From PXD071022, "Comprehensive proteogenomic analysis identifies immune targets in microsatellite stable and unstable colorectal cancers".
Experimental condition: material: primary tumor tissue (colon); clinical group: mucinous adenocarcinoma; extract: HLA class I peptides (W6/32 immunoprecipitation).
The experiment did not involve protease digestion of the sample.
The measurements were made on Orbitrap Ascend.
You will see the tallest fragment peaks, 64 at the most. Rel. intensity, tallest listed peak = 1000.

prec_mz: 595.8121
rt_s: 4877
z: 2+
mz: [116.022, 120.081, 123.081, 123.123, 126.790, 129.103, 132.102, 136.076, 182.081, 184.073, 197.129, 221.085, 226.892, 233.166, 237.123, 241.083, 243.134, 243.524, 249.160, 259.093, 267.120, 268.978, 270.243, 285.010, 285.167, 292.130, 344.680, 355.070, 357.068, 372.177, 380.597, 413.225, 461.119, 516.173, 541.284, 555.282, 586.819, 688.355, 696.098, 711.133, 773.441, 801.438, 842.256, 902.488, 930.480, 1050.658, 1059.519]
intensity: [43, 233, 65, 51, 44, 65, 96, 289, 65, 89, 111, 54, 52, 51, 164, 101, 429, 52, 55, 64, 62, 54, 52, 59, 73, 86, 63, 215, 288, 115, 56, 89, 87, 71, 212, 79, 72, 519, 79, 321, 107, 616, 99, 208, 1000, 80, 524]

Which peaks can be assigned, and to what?
- immonium F, 120.081
- y(1), 132.102
- int(EE-H2O), 241.083
- y(2)-H2O, 243.134
- int(EE), 259.093
- b(2), 285.167
- b(5)++, 344.680
- y(3)-H2O, 372.177
- b(3), 413.225
- b(4), 541.284
- b(5), 688.355
- a(6), 773.441
- b(6), 801.438
- a(7), 902.488
- b(7), 930.480
- b(8), 1059.519

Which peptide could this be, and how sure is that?
RQQQFLEEL
Match confidence: near certain
Could also be: n/a

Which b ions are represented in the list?
b2, b3, b4, b5, b6, b7 and b8.

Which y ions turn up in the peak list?
y1.